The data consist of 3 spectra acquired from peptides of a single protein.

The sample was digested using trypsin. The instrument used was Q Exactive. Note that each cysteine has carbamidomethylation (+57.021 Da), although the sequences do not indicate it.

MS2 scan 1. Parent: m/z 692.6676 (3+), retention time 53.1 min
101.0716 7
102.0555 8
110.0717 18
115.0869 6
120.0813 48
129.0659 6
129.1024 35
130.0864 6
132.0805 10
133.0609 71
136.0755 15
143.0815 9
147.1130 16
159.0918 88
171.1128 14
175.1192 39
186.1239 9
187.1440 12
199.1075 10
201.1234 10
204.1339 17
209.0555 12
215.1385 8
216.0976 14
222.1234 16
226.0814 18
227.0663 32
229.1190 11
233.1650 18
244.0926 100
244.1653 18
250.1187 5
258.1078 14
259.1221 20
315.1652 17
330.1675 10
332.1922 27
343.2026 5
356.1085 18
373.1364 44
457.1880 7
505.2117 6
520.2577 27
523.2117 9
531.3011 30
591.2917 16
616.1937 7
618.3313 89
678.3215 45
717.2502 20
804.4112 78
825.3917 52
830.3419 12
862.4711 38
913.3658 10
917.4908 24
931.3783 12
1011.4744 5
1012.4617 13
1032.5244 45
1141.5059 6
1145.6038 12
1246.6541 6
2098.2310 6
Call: TPEDCNITIDLWSGNGKR - 0.99
Fragment matches:
618.3313,y6+
159.0918,imm(W)
804.4112,y7+
1032.5244,y9+
175.1192,y1+
531.3011,y5+
917.4908,y8+
717.2502,b6+
171.1128,a2+
931.3783,b8+
1145.6038,y10+
830.3419,b7+
199.1075,b2+
913.3658,b8-H2O+
330.1675,internal TID
102.0555,imm(E)
1246.6541,y11+

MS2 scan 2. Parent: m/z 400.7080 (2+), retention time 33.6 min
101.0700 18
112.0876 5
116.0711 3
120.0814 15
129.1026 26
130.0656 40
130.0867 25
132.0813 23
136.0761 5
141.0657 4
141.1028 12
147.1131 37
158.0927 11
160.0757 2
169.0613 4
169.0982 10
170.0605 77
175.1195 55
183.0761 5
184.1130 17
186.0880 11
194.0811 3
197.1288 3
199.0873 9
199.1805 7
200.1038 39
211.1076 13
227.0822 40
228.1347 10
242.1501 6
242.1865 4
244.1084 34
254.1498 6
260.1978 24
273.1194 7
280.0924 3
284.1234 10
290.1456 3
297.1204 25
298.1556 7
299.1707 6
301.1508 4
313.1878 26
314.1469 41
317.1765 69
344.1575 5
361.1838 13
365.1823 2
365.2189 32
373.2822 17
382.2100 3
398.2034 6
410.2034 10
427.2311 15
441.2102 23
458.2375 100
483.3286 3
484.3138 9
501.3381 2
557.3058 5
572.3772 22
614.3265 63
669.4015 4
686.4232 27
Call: WGVPADR - 0.99
Fragment matches:
458.2375,y4+
614.3265,y6+
175.1195,y1+
244.1084,b2+
441.2102,y4-NH3+
361.1838,y3+
158.0927,y1-NH3+
284.1234,internal PAD
273.1194,y2-NH3+
254.1498,internal GVP
557.3058,y5+
344.1575,y3-NH3+
112.0876,imm(R-NH3)
290.1456,y2+

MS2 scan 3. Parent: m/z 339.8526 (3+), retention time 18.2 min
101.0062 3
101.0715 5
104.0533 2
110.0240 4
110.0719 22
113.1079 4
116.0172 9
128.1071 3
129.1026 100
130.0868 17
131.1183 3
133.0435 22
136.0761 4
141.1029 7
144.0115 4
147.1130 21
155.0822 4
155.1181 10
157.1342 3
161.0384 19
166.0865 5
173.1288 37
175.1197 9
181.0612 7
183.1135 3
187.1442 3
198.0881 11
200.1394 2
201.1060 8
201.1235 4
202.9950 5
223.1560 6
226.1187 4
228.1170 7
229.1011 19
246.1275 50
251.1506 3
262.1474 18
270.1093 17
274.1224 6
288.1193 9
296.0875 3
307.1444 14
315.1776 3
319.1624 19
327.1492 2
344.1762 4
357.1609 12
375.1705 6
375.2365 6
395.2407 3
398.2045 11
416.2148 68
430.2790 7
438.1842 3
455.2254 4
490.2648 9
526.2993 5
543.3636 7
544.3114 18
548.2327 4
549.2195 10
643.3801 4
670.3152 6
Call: CITVKPGDK - 0.99
Fragment matches:
129.1026,y1-H2O+
416.2148,y4+
246.1275,a2+
133.0435,a1+
147.1130,y1+
319.1624,y3+
544.3114,y5+
130.0868,y1-NH3+
270.1093,internal PGD
357.1609,b3-H2O+
398.2045,y4-H2O+
274.1224,b2+
375.1705,b3+
526.2993,y5-H2O+
643.3801,y6+

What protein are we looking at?
L-ascorbate 6-phosphate lactonase (ulaG, A0A0B7GSZ2, Treponema phagedenis).

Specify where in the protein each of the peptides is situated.
TPEDCNITIDLWSGNGKR (52-69), WGVPADR (163-169), CITVKPGDK (170-178).

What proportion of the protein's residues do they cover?
Coverage = 34/367 residues = 9%.